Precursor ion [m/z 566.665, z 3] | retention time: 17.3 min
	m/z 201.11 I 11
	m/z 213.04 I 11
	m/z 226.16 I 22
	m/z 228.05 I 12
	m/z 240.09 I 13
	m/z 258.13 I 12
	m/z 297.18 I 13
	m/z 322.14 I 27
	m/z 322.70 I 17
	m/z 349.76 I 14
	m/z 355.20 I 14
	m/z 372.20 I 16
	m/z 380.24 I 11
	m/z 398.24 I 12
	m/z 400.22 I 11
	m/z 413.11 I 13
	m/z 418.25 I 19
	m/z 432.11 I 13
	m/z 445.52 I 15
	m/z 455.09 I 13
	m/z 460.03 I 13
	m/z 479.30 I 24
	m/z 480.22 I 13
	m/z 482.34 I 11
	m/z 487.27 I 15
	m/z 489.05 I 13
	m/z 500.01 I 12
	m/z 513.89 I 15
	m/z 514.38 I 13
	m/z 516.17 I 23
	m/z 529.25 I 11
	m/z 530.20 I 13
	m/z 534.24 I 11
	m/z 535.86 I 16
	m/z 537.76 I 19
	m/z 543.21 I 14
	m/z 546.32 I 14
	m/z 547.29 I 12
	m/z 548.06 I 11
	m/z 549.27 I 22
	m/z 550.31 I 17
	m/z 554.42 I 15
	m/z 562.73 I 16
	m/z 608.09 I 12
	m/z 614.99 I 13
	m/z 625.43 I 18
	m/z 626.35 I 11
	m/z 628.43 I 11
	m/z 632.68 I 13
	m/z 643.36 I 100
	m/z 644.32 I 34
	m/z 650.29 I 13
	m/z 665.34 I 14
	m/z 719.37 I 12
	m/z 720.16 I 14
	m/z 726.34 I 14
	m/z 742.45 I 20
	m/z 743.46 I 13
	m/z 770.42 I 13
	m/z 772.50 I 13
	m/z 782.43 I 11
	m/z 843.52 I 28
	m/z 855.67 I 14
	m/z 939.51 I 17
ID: IKKEQVETVPQATVK
Assignment confidence: 99%
Modified residues: none; Monoisotopic mass: 1696.9723 Da; Bonds covered: 5 of 14; From protein: Histone-lysine N-methyltransferase NSD3 (NSD3, Q9BZ95); Protein's organism: Homo sapiens; Observed mass: 1696.973 Da; Residues whose order the peaks leave open: I1-E7, A12-K15
Annotated peaks:
mz,ion
400.22,y4-H2O
418.25,y4
482.34,b4-NH3
546.32,y5
643.36,y6
644.32,y6 isotope
742.45,y7
843.52,y8

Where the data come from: The sample originates from Homo sapiens. The sample: strain: HEK293A; material: cells; genotype: co-transfected NTD-RRP1B and CTD-PP1g split TurboID; treatment: biotin labeling; time: 4 h biotin labeling; extract: streptavidin affinity purification, on-bead digestion. Enzymatic digestion was performed using trypsin. Data were collected with HCD fragmentation on LTQ Orbitrap. Fragment masses are of low resolution, good to about 0.5 m/z.